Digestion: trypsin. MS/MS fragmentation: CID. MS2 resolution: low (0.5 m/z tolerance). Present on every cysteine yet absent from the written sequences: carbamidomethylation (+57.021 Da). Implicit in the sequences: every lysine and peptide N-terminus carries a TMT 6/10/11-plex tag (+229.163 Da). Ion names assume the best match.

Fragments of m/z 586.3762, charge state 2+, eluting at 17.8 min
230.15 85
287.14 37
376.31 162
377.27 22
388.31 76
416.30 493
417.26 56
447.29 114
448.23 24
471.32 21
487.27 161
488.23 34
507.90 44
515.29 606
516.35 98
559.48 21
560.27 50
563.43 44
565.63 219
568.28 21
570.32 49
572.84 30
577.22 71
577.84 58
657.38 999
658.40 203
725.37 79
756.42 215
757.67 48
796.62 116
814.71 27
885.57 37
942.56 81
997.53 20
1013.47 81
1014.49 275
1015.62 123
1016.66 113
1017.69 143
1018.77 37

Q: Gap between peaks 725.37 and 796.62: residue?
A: Here the gap is 71.25, a match for alanine (A) with its residue mass of 71.04.

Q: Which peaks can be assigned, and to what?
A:
- 657.38: y4
- 515.29: b3
- 416.30: b2
- 756.42: y5
- 658.40: y4 isotope
- 376.31: y1
- 487.27: a3
- 796.62: b6
- 447.29: y2
- 516.35: b3 isotope
- 725.37: b5
- 388.31: a2
- 417.26: b2 isotope
- 560.27: y3
- 885.57: y6
- 287.14: b1
- 448.23: y2 isotope
- 377.27: y1 isotope

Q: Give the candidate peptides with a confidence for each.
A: GEVPLAK (99%)

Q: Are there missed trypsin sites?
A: None present.

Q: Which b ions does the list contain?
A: b1, b2, b3, b5 and b6.